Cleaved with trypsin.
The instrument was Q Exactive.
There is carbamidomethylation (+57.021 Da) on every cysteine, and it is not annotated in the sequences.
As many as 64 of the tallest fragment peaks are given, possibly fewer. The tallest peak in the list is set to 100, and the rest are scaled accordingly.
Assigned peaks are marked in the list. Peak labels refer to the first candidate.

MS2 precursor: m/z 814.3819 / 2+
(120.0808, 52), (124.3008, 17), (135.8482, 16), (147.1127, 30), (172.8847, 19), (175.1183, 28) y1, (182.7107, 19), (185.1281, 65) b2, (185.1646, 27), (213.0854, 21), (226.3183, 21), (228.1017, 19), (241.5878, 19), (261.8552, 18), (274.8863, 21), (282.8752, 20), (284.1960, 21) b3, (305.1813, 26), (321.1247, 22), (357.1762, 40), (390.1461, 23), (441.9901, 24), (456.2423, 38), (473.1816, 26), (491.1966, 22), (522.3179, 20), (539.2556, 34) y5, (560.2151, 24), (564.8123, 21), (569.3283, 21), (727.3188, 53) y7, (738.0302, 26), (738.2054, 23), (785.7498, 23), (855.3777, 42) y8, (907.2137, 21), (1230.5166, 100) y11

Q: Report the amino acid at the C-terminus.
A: Residue: arginine (R).

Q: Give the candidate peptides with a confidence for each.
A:
- IAVNPDYQGMGYGSR (high, 99%)

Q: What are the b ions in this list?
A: b2 and b3.

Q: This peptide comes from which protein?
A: RNA cytidine acetyltransferase (NAT10, A0A671X0E5), residues 631 to 645.